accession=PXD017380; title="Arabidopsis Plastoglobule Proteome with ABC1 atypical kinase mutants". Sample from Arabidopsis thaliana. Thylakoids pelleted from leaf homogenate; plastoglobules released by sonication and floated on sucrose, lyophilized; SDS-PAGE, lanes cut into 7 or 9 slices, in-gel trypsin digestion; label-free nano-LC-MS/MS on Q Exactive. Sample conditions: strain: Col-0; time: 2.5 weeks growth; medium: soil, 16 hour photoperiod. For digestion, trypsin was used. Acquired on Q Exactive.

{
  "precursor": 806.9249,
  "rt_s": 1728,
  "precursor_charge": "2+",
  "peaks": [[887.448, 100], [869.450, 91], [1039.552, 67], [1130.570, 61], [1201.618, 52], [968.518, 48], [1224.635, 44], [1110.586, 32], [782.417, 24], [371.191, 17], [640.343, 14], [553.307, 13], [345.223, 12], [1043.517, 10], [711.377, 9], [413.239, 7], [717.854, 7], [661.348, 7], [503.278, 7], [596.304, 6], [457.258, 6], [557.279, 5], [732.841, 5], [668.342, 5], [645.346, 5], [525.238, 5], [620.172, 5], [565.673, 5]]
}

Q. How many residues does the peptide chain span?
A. Residue count: 16.

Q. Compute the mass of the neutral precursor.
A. 1611.835 Da, the result of (m/z minus 1.00728) times 2.

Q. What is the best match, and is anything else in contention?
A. FLQNAAVSAASPSPPR
Estimated probability: 0.99

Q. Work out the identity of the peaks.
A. 553.307 [y(5)] | 640.343 [y(6)] | 711.377 [y(7)] | 782.417 [y(8)] | 869.450 [y(9)] | 968.518 [y(10)] | 1039.552 [y(11)] | 1110.586 [y(12)] | 1224.635 [y(13)] | 668.342 [y(14)-NH3++] | 557.279 [b(5)-NH3] | 1043.517 [b(11)-NH3]

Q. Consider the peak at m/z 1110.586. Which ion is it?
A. m/z 1110.586 is due to y(12), that is, the last 12 residues (AAVSAASPSPPR), charge 1+.

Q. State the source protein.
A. Triphosphate tunnel metalloenzyme 3 (TTM3, Q9SIY3), residues 55 to 70; number of other genes with the same peptide: 1.